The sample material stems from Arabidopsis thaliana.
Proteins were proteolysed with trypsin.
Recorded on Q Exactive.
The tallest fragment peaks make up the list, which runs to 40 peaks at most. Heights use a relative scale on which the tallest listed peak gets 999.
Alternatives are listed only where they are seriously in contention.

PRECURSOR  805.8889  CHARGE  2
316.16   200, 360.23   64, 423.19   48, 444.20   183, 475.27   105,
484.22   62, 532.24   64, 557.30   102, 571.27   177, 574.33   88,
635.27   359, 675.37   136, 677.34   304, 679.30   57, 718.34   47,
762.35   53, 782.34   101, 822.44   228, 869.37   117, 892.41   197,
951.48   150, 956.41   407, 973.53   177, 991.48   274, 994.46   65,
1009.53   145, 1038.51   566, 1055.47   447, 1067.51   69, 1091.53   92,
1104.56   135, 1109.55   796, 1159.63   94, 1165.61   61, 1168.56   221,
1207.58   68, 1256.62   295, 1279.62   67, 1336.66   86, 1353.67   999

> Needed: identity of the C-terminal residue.
Lysine, written K.

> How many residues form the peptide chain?
Residues: 14.

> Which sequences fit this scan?
EQPFASEFTVDNVK
Chance of being right: 0.99
Other contenders: -

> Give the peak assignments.
y12: 1353.67
y10: 1109.55
y9: 1038.51
y12(2+): 677.34
y11: 1256.62
y7: 822.44
y8: 951.48
y6: 675.37
y5-NH3: 557.30
y5: 574.33
y3: 360.23
b4-H2O: 484.22